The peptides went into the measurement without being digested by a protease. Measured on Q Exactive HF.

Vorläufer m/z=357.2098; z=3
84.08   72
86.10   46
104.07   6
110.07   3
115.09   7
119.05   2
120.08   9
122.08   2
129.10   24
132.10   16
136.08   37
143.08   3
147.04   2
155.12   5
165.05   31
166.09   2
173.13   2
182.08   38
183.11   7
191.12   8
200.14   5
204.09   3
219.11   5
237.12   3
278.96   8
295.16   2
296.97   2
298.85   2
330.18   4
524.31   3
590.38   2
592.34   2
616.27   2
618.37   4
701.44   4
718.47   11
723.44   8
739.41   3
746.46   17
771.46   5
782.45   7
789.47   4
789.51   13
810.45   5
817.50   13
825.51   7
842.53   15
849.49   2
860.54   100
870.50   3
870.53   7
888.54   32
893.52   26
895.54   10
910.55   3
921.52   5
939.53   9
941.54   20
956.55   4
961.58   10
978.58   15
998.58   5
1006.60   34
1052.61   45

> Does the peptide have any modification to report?
None.

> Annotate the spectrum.
y1 +Y 182.08, y8 998.58, b2 +AA 143.08, b4^2+ +KK 200.14, b7 +RFS 789.47, b8 +V 888.54, b7-H2O 771.46, b8-H2O 870.53, a2 115.09, a8 860.54, immonium K-NH3 84.08, immonium F 120.08, immonium Y 136.08

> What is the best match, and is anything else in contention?
* AAKKRFSVY | very high